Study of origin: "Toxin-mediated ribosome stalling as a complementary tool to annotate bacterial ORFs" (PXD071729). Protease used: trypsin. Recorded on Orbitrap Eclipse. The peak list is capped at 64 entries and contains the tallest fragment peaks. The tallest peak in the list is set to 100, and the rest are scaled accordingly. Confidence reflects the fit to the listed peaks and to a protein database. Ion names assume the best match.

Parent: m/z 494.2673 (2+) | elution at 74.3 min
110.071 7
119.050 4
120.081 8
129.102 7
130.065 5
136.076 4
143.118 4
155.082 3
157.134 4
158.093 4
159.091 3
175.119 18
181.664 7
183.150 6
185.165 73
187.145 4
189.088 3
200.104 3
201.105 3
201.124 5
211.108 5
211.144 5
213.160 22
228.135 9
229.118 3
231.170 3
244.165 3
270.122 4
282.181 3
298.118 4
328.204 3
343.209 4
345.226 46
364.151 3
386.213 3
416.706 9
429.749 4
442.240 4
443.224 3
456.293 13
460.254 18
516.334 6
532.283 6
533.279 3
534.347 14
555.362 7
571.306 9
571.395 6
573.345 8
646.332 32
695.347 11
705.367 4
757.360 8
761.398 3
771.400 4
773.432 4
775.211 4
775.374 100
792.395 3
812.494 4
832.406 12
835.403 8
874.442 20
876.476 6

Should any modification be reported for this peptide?
Modifications to report: none.

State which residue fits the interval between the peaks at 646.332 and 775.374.
Taking the difference yields 129.042, in agreement with glutamate (E), residue mass 129.043.

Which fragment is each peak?
175.119 y1, 345.226 y3, 460.254 y4, 646.332 y5, 775.374 y6, 874.442 y7, 213.160 b2, 158.093 y1-NH3, 442.240 y4-H2O, 443.224 y4-NH3, 757.360 y6-H2O, 185.165 a2, 201.124 VE-CO internal, 211.108 VE-H2O internal, 229.118 VE internal, 159.091 Imm-W

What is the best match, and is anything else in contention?
* LVEWDGIR [99%]